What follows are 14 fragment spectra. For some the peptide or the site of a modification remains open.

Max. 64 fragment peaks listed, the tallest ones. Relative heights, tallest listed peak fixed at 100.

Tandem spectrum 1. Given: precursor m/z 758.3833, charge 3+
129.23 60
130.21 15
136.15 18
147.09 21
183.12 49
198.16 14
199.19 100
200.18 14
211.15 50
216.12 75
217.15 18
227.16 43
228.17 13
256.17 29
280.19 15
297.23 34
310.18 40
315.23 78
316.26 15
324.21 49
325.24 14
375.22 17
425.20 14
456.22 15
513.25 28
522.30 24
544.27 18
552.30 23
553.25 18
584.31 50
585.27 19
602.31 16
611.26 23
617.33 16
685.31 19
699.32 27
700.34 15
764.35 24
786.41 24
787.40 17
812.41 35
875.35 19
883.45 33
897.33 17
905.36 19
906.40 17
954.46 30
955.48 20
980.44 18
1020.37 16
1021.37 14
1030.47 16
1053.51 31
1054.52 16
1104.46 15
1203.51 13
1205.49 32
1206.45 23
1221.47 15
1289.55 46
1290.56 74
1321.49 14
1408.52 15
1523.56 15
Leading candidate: SKVPILLDSN[Deamidated]GKDFFGEDYK (likely)
Observed mass: 2272.128 Da
Peak identities: 136.15 = Imm-Y, 147.09 = y1, 198.16 = b2-H2O, 216.12 = b2, 297.23 = b3-H2O, 310.18 = y2, 315.23 = b3, 425.20 = y3, 611.26 = y5, 617.33 = b17³⁺, 685.31 = b13²⁺, 875.35 = y15²⁺, 905.36 = y7, 980.44 = y17²⁺, 1020.37 = y8, 1205.49 = y10, 1206.45 = y10 13C

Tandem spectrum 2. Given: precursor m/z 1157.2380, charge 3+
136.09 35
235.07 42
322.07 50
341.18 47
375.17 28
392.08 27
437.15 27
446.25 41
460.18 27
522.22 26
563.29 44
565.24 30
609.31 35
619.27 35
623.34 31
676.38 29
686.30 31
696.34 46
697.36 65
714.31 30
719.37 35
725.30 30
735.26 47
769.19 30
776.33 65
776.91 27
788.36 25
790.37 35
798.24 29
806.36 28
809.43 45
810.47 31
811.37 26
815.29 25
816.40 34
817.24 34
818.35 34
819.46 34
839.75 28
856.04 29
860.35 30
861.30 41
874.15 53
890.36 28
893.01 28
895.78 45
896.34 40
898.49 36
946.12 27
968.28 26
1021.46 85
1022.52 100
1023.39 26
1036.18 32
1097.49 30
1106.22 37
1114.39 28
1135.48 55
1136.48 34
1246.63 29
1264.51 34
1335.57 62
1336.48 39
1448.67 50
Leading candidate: YASYSGTSMASPHVAGVAALVLAENPDLSYAEVK as its M+1 isotope (probable)
Bonds covered: 13 of 33
Organism: Trichodesmium erythraeum
Observed mass: 3468.692 Da (M+1 peak)
Order not shown by the fragments: Y1-A2, Y4-S11, P12-V21, P26-D27, E32-K34
Peak identities: 136.09 = Imm-Y, 235.07 = b2, 322.07 = b3, 375.17 = y3, 446.25 = y4, 609.31 = y5, 696.34 = y6, 725.30 = y13²⁺, 788.36 = y23³⁺, 809.43 = y7, 860.35 = b18-H2O²⁺, 893.01 = y17-H2O²⁺, 1021.46 = y9, 1135.48 = y10, 1136.48 = y10 13C, 1246.63 = y11-H2O, 1264.51 = y11, 1335.57 = y12, 1336.48 = y12 13C, 1448.67 = y13

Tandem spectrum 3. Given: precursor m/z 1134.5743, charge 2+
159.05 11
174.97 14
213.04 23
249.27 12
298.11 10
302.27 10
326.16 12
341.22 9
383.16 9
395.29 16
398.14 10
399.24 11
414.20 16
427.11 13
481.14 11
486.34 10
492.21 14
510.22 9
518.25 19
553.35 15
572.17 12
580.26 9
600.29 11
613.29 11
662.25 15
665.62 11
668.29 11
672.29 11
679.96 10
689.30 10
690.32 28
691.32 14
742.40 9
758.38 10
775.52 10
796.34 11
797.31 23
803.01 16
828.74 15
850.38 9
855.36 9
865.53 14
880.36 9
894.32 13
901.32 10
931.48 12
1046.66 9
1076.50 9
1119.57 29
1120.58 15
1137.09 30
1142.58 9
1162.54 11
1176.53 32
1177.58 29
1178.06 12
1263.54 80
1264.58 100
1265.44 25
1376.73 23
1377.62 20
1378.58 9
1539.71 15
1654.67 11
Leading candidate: TTPDLSNYISGPILYDETIR (probable)
Bonds covered: 7 of 19
Organism: Trichodesmium erythraeum
Observed mass: 2267.134 Da
Order not shown by the fragments: T1-N7, P12-L14, Y15-D16, E17-R20
Peak identities: 174.97 = y1 or a2, 510.22 = b5-H2O, 518.25 = y4, 796.34 = y6, 1119.57 = y9, 1120.58 = y9 13C, 1176.53 = y10, 1177.58 = y10 13C, 1263.54 = y11, 1376.73 = y12, 1377.62 = y12 13C, 1539.71 = y13

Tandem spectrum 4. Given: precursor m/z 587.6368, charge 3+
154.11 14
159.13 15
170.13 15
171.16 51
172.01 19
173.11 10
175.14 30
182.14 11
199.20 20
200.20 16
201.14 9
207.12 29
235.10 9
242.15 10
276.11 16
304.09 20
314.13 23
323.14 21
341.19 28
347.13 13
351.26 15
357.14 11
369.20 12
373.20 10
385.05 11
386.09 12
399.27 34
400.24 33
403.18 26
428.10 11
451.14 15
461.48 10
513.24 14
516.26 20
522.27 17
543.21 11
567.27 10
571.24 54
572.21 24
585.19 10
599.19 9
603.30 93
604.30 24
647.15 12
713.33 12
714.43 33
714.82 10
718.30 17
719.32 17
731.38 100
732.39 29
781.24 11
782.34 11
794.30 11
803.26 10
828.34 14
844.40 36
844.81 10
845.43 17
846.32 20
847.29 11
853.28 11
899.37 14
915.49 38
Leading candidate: PTDWAFQALQSLVER (confident)
Bonds covered: 11 of 14
Observed mass: 1759.889 Da
Order not shown by the fragments: P1-D3, W4-A5
Peak identities: 159.13 = Imm-W, 171.16 = a2, 175.14 = y1, 304.09 = y2, 314.13 = b3, 403.18 = y3, 516.26 = y4, 522.27 = y9²⁺, 543.21 = a5, 571.24 = b5, 572.21 = b5 13C, 603.30 = y5, 604.30 = y5 13C, 713.33 = y6-H2O, 718.30 = b6, 731.38 = y6, 732.39 = y6 13C, 828.34 = b7-H2O, 844.40 = y7, 846.32 = b7, 847.29 = b7 13C, 899.37 = b8-H2O, 915.49 = y8

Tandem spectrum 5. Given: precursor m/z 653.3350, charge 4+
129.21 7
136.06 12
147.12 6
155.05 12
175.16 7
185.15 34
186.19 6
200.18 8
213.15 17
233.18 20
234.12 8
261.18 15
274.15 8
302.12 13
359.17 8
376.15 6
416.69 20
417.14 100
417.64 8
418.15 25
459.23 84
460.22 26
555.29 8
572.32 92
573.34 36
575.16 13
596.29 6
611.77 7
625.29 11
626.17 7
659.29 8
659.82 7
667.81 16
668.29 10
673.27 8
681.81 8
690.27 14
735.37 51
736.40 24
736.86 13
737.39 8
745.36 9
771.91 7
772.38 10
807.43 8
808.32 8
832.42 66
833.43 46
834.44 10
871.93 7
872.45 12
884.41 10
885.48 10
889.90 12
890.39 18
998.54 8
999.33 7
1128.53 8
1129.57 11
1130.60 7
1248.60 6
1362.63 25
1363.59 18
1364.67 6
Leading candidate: KTETDN[Deamidated]GKINFIPGFDPYIGNIR (probable)
Bonds covered: 9 of 22
Organism: Trichodesmium erythraeum
Observed mass: 2609.311 Da
Order not shown by the fragments: K1-E3, T4-D5, G7-I12, P13-D16, G20-I22
Peak identities: 136.06 = Imm-Y, 175.16 = y1, 213.15 = b2-NH3, 359.17 = b3, 416.69 = y7²⁺, 459.23 = y4, 572.32 = y5, 573.34 = y5 13C, 575.16 = b5, 625.29 = b11²⁺ or y11²⁺, 681.81 = b12²⁺ or y12²⁺, 690.27 = b6, 735.37 = y6, 736.40 = y6 13C, 832.42 = y7, 890.39 = b16²⁺, 1248.60 = y11, 1362.63 = b12, 1363.59 = b12 13C

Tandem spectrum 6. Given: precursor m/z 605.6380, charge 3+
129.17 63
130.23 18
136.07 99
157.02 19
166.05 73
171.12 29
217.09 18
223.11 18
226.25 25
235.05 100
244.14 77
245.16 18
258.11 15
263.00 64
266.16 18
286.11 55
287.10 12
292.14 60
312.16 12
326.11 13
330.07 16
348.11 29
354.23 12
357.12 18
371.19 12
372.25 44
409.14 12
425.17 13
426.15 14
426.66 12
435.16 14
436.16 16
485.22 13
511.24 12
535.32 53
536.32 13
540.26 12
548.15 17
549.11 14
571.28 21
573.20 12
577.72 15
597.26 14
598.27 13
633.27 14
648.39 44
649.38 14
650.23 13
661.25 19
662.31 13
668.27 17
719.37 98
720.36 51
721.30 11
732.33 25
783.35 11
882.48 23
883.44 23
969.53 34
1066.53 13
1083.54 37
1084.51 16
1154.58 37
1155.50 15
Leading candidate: N[Deamidated]M[Oxidation]IDGLANSYALYKPK (confident)
Bonds covered: 11 of 15
Organism: Trichodesmium erythraeum
Observed mass: 1813.892 Da
Order not shown by the fragments: N1-M2, I3-G5, P15-K16
Peak identities: 129.17 = y1-H2O, 136.07 = Imm-Y, 235.05 = a2, 244.14 = y2, 263.00 = b2, 348.11 = a3, 354.23 = y3-H2O, 372.25 = y3, 485.22 = y8²⁺, 535.32 = y4, 536.32 = y4 13C, 548.15 = b5, 577.72 = y10²⁺, 633.27 = a6, 648.39 = y5, 649.38 = y5 13C, 661.25 = b6, 719.37 = y6, 732.33 = b7, 882.48 = y7, 969.53 = y8, 1066.53 = y9-NH3, 1083.54 = y9, 1084.51 = y9 13C, 1154.58 = y10, 1155.50 = y10 13C

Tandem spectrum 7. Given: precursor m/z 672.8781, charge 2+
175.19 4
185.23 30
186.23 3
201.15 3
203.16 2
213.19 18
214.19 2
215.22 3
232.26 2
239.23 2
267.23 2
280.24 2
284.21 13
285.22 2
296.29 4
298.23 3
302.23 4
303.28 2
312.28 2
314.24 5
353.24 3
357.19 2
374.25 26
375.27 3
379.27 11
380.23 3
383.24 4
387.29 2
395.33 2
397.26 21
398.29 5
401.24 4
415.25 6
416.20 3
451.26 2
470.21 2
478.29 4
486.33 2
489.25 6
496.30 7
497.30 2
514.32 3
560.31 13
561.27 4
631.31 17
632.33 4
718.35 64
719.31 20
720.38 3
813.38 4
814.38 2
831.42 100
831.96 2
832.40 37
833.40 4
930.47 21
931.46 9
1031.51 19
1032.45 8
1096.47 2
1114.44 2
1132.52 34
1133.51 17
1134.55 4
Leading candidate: VITTVISAADAAGR (confident)
Bonds covered: 11 of 13
Organism: Trichodesmium erythraeum
Observed mass: 1343.742 Da
Order not shown by the fragments: V1-I2
Peak identities: 175.19 = y1, 185.23 = a2, 213.19 = b2, 232.26 = y2, 296.29 = b3-H2O, 314.24 = b3, 374.25 = y4, 375.27 = y4 13C, 397.26 = b4-H2O, 398.29 = b4-H2O 13C, 415.25 = b4, 489.25 = y5, 496.30 = b5-H2O, 497.30 = b5-H2O 13C, 514.32 = b5, 560.31 = y6, 561.27 = y6 13C, 631.31 = y7, 632.33 = y7 13C, 718.35 = y8, 719.31 = y8 13C, 813.38 = y9-H2O, 831.42 = y9, 930.47 = y10, 931.46 = y10 13C, 1031.51 = y11, 1032.45 = y11 13C, 1132.52 = y12, 1133.51 = y12 13C

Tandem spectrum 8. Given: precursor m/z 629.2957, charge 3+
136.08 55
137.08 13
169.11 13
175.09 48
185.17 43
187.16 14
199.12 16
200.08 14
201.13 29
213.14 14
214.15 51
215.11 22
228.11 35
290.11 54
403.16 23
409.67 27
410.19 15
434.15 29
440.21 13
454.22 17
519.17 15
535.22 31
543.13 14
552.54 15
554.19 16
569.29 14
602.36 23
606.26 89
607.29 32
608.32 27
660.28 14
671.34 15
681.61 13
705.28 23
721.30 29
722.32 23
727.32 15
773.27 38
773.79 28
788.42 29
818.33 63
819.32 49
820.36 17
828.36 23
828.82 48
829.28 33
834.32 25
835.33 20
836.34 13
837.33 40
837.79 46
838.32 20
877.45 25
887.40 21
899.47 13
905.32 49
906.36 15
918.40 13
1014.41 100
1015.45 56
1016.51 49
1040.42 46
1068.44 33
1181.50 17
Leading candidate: LVQNLDEAYPDATGAMR plus a sodium ion in place of a proton (+21.982 Da), site not determined (probable)
Organism: Trichodesmium erythraeum
Observed mass: 1884.865 Da
Peak identities: 136.08 = Imm-Y, 175.09 = y1, 185.17 = a2, 213.14 = b2, 409.67 = y8²⁺, 434.15 = y4, 535.22 = y5, 606.26 = y6, 607.29 = y6 13C, 705.28 = b6, 721.30 = y7, 727.32 = b13²⁺, 773.27 = y14²⁺, 818.33 = y8, 828.36 = y15-H2O²⁺, 834.32 = b7, 837.79 = y15²⁺, 905.32 = b8, 906.36 = b8 13C, 1068.44 = b9, 1181.50 = y11

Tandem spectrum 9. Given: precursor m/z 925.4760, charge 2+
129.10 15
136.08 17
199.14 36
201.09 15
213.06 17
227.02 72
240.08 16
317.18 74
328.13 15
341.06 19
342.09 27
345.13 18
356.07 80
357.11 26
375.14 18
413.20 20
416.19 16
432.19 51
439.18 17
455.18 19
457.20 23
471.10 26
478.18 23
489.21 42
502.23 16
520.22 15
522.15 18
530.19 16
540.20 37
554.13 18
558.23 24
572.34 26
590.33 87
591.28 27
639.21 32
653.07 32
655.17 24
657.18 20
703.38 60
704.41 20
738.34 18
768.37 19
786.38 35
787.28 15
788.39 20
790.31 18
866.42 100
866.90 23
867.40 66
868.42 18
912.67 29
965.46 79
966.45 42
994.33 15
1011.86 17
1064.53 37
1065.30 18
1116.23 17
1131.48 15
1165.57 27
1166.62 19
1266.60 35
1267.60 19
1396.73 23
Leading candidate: IDPEETTVVYITGN[Deamidated]GLK (confident)
Bonds covered: 11 of 16
Organism: Trichodesmium erythraeum
Observed mass: 1848.937 Da
Order not shown by the fragments: I1-E4, G15-K17
Peak identities: 129.10 = y1-H2O, 136.08 = Imm-Y, 201.09 = a2, 317.18 = y3, 432.19 = y4, 455.18 = b4, 489.21 = y5, 572.34 = y6-H2O, 590.33 = y6, 591.28 = y6 13C, 657.18 = a6, 703.38 = y7, 704.41 = y7 13C, 768.37 = b7-H2O, 786.38 = b7, 787.28 = b7 13C, 866.42 = y8, 965.46 = y9, 966.45 = y9 13C, 1064.53 = y10, 1165.57 = y11, 1166.62 = y11 13C, 1266.60 = y12, 1267.60 = y12 13C

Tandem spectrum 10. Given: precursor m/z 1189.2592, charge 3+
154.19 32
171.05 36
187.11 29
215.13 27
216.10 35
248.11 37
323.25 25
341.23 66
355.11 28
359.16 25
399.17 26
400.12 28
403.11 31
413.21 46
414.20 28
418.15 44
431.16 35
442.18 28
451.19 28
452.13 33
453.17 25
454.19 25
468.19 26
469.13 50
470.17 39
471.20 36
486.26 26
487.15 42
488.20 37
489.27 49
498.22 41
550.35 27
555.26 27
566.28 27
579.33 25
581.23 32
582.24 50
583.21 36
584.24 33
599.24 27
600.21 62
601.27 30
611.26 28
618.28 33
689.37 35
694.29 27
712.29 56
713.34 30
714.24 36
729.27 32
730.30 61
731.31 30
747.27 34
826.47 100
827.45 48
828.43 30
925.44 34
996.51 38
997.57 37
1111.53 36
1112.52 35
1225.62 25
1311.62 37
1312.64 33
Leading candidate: DSNTSLELGEDTITINTSSQFSLDAVHTVLQTK as its M+1 isotope (probable)
Bonds covered: 11 of 32
Organism: Trichodesmium erythraeum
Observed mass: 3564.756 Da (M+1 peak)
Order not shown by the fragments: D1-T4, S5-L6, L8-F21, S22-L23, T28-V29, L30-Q31, T32-K33
Peak identities: 248.11 = y2, 359.16 = y3-NH3, 400.12 = b4-H2O, 418.15 = b4, 487.15 = b5-H2O, 489.27 = y4, 600.21 = b6-H2O, 601.27 = b6-H2O 13C, 618.28 = b6, 689.37 = y6, 729.27 = b7-H2O, 747.27 = b7, 826.47 = y7, 827.45 = y7 13C, 925.44 = y8, 996.51 = y9, 1111.53 = y10, 1311.62 = y12, 1312.64 = y12 13C

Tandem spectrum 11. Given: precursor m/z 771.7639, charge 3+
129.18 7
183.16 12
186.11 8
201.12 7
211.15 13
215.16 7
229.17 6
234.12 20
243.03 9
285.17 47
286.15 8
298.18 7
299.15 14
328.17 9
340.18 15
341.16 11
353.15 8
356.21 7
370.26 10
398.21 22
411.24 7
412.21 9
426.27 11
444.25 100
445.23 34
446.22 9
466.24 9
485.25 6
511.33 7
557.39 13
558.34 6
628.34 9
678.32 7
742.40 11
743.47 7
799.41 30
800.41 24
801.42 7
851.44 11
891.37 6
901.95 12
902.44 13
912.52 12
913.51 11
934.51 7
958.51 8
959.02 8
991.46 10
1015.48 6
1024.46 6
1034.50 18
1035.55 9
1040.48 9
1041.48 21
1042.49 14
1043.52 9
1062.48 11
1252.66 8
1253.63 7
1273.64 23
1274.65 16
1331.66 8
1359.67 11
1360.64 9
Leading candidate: VGQLITSGVNAPLEIGNALPLSK plus a sodium ion in place of a proton (+21.982 Da), site not determined (probable)
Organism: Trichodesmium erythraeum
Observed mass: 2312.270 Da
Peak identities: 234.12 = y2, 285.17 = b3, 370.26 = a4, 398.21 = b4, 426.27 = y4-H2O, 444.25 = y4, 445.23 = y4 13C, 485.25 = b10²⁺, 511.33 = b5, 557.39 = y5, 628.34 = y6, 742.40 = y7, 799.41 = y8, 851.44 = y17²⁺, 902.44 = y18²⁺, 912.52 = y9, 959.02 = y19²⁺, 1040.48 = b11 or b21²⁺, 1273.64 = y12, 1274.65 = y12 13C

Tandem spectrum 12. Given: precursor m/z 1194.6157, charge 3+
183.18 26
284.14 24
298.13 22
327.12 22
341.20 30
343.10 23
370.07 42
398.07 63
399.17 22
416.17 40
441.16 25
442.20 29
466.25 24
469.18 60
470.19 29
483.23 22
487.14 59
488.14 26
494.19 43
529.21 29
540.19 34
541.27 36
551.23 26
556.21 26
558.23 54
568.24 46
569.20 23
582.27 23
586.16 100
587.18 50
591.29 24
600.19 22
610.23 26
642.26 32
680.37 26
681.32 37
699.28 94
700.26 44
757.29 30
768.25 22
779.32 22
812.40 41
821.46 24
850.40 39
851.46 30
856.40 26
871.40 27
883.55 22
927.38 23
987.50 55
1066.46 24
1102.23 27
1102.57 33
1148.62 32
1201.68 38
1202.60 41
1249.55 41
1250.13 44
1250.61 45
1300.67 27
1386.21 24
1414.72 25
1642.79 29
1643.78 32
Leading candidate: N[Deamidated]GGADAVLIASNPLSTQDDVAASLVVDHGISVYAIK (probable)
Bonds covered: 16 of 35
Organism: Trichodesmium erythraeum
Observed mass: 3580.825 Da
Order not shown by the fragments: N1-D5, S11-N12, L14-V20, A21-L24, G29-I30, S31-V32, Y33-K36
Peak identities: 284.14 = b4-NH3, 341.20 = y6²⁺ or b8-H2O²⁺, 398.07 = b5-H2O, 399.17 = b5-H2O 13C, 416.17 = b5, 442.20 = b10²⁺, 487.14 = b6, 488.14 = b6 13C, 494.19 = y4, 558.23 = a7, 568.24 = b7-H2O, 586.16 = b7, 587.18 = b7 13C, 591.29 = b13²⁺, 680.37 = y6, 681.32 = b8-H2O, 699.28 = b8, 700.26 = b8 13C, 812.40 = b9, 850.40 = y8, 871.40 = y17²⁺ or y25³⁺, 883.55 = b10, 987.50 = y9, 1066.46 = b12-H2O, 1102.57 = y10, 1201.68 = y11, 1250.13 = y24²⁺, 1300.67 = y12, 1386.21 = y27²⁺ or b29-H2O²⁺, 1642.79 = y16, 1643.78 = y16 13C

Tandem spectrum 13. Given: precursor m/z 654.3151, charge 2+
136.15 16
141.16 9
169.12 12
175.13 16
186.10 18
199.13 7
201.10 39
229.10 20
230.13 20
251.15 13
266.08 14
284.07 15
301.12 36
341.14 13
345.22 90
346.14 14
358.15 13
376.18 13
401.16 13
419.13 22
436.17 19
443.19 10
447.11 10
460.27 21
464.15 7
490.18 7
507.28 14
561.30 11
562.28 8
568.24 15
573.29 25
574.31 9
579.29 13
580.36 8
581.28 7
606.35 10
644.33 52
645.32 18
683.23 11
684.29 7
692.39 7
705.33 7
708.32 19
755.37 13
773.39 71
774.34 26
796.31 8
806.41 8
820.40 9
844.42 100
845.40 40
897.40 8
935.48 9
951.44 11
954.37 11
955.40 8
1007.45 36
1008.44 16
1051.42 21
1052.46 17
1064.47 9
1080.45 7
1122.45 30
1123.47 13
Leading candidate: ANDYAEAIN[Deamidated]GIR (confident)
Bonds covered: 9 of 11
Organism: Trichodesmium erythraeum
Observed mass: 1306.616 Da
Order not shown by the fragments: A1-N2, G10-I11
Peak identities: 136.15 = Imm-Y, 169.12 = b2-NH3, 175.13 = y1, 186.10 = b2, 284.07 = b3-NH3, 301.12 = b3, 345.22 = y3, 436.17 = a4, 443.19 = y4-NH3, 447.11 = b4-NH3, 460.27 = y4, 464.15 = b4, 507.28 = a5, 573.29 = y5, 574.31 = y5 13C, 644.33 = y6, 755.37 = y7-H2O, 773.39 = y7, 774.34 = y7 13C, 820.40 = a8, 844.42 = y8, 845.40 = y8 13C, 1007.45 = y9, 1008.44 = y9 13C, 1122.45 = y10, 1123.47 = y10 13C

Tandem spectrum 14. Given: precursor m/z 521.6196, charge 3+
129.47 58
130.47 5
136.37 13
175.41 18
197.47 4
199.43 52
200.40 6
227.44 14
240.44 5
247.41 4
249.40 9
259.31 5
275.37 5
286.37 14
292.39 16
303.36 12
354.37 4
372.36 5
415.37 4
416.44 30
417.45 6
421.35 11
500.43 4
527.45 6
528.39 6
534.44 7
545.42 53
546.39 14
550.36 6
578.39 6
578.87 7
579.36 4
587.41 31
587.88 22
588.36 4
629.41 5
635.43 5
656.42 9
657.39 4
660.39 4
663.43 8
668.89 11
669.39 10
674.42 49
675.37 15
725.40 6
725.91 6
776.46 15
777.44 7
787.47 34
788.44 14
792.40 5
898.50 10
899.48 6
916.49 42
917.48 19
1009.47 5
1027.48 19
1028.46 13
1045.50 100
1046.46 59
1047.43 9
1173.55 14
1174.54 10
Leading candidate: ILYKEELEELQR (confident)
Bonds covered: 11 of 11
Organism: Trichodesmium erythraeum
Observed mass: 1561.837 Da
Order not shown by the fragments: none
Peak identities: 136.37 = Imm-Y, 175.41 = y1, 199.43 = a2, 227.44 = b2, 303.36 = y2, 372.36 = b3-H2O, 416.44 = y3, 417.45 = y3 13C, 500.43 = b4-H2O, 527.45 = y4-H2O, 545.42 = y4, 546.39 = y4 13C, 578.39 = y9-H2O²⁺, 587.41 = y9²⁺, 629.41 = b5-H2O, 656.42 = y5-H2O, 668.89 = y10²⁺, 674.42 = y5, 675.37 = y5 13C, 725.40 = y11²⁺, 776.46 = b6, 777.44 = b6 13C, 787.47 = y6, 788.44 = y6 13C, 898.50 = y7-H2O, 899.48 = y7-H2O 13C, 916.49 = y7, 917.48 = y7 13C, 1027.48 = y8-H2O, 1028.46 = y8-H2O 13C, 1045.50 = y8, 1046.46 = y8 13C, 1173.55 = y9, 1174.54 = y9 13C

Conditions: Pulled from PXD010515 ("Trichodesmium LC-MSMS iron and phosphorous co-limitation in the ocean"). organism=Trichodesmium erythraeum IMS101. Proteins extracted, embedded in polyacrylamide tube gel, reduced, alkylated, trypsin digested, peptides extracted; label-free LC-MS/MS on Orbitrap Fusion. Recorded for this sample: strain: IMS101. Digest: trypsin. Measured on Orbitrap Fusion. MS2 resolution: low (0.5 m/z tolerance).